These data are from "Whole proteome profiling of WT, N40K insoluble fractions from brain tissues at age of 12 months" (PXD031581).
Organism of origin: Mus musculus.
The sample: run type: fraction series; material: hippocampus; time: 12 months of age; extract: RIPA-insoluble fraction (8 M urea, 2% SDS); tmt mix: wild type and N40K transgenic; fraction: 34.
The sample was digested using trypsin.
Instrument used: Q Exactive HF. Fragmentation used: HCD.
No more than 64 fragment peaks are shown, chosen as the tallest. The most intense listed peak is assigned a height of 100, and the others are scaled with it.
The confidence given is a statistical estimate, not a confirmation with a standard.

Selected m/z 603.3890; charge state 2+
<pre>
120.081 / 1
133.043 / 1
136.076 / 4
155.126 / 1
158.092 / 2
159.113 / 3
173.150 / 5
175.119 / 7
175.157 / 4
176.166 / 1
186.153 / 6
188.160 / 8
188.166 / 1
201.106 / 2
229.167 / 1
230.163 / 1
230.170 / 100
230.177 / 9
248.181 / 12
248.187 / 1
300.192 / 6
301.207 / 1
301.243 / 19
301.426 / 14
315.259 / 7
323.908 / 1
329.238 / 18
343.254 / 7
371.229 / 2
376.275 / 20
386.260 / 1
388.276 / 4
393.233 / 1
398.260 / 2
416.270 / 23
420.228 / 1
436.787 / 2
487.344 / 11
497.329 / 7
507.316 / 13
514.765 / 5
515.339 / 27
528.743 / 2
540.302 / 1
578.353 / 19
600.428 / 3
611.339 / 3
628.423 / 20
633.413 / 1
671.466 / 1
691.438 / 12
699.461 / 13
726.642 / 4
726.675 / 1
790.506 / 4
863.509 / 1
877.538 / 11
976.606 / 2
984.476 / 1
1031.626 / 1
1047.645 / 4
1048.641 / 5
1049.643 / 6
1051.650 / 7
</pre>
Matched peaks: y1 376.275, y2 507.316, y3 578.353, y4 691.438, y5 790.506, y6 877.538, b1 329.238, b2 416.270, b3 515.339, b4 628.423, b5 699.461, b2-H2O 398.260, b3-H2O 497.329, a1 301.243, a2 388.276, a3 487.344, a4 600.428, a5 671.466, SVI internal 300.192, SVIA internal 371.229, intact tag 230.170
First choice: (tmt)-VSVIAMK(tmt)
Assignment confidence: 0.99
Also possible: none in contention
Chemical formula: C49[13C]8H102N10[15N]2O13S | Calculated monoisotopic mass: 1204.7619 Da | From protein: Tenascin (Tnc, Q80YX1) | Observed mass: 1204.763 Da | Order not shown by the fragments: none